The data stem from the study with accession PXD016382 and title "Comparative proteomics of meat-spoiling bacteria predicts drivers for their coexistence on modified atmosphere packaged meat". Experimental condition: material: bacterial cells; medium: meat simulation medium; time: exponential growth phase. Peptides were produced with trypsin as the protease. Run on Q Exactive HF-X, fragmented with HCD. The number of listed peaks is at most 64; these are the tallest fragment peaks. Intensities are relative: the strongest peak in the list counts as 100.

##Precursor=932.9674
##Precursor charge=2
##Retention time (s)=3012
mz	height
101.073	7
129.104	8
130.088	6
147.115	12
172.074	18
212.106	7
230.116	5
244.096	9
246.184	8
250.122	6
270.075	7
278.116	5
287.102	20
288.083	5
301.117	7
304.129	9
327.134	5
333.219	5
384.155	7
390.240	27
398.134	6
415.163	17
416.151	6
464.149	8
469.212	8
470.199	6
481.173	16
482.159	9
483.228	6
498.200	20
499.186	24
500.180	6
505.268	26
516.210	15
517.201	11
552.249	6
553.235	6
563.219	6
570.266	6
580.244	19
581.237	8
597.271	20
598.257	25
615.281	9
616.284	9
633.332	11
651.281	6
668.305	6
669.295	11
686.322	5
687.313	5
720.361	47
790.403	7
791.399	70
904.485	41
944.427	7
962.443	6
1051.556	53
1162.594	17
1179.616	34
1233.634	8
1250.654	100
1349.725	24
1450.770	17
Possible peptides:
- NGDQTVAQFIASQN(+0.98)GSVK (prob. 99%)
Modifications: deamidation on N14
Formula: C78H125N23O30
Share of listed intensity explained: 79%
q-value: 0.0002
Species: Leuconostoc gasicomitatum
Order not fixed by the main ion series: N1-G2
Fragment assignments: y1 147.115, y2 246.184, y3 333.219, y4 390.240, y5 505.268, y6 633.332, y7 720.361, y8 791.399, y9 904.485, y10 1051.556, y11 1179.616, y12 1250.654, y13 1349.725, y14 1450.770, b2 172.074, b3 287.102, b4 415.163, b5 516.210, b6 615.281, b7 686.322, y1-H2O 129.104, y1-NH3 130.088, y11-NH3 1162.594, y12-NH3 1233.634, b3-NH3 270.075, b4-NH3 398.134, b5-H2O 498.200, b5-NH3 499.186, b6-H2O 597.271, b6-NH3 598.257, b7-H2O 668.305, b7-NH3 669.295, b9-NH3 944.427, int QT-H2O 212.106, int QT 230.116, int DQ 244.096, int GDQ 301.117, immonium Q 101.073